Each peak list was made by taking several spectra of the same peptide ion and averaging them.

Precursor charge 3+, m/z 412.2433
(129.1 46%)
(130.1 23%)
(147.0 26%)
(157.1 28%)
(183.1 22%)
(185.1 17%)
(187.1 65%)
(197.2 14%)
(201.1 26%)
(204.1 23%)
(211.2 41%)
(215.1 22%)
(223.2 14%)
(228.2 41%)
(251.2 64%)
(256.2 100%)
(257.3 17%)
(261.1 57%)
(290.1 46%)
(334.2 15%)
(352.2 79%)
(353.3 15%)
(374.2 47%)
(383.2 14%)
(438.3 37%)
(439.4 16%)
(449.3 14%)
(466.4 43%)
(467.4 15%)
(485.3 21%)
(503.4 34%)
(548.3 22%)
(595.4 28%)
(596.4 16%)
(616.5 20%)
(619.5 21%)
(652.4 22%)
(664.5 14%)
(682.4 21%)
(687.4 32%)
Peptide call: HLTPVALELGGK
Probability: 99%
Modified residues: none; Chemical formula: C56H95N15O16; Theoretical neutral mass: 1233.7081 Da; Intensity explained: 44%; Bonds covered: 10 of 11
Peaks accounted for:
(129.1 46%) y1-H2O
(130.1 23%) ?
(147.0 26%) y1
(157.1 28%) ?
(183.1 22%) ?
(185.1 17%) ?
(187.1 65%) ?
(197.2 14%) ?
(201.1 26%) ?
(204.1 23%) y2
(211.2 41%) ?
(215.1 22%) ?
(223.2 14%) a2
(228.2 41%) ?
(251.2 64%) b2
(256.2 100%) ?
(257.3 17%) ?
(261.1 57%) y3
(290.1 46%) ?
(334.2 15%) b3-H2O
(352.2 79%) b3
(353.3 15%) b3 isotope
(374.2 47%) y4
(383.2 14%) ?
(438.3 37%) ?
(439.4 16%) ?
(449.3 14%) b4
(466.4 43%) ?
(467.4 15%) ?
(485.3 21%) y5-H2O
(503.4 34%) y5
(548.3 22%) b5
(595.4 28%) ?
(596.4 16%) ?
(616.5 20%) y6
(619.5 21%) b6
(652.4 22%) ?
(664.5 14%) ?
(682.4 21%) ?
(687.4 32%) y7

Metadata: Organism(s): Zea mays. The fragments were produced by HCD. Fragments were measured at unit resolution, so match them within 0.5 m/z.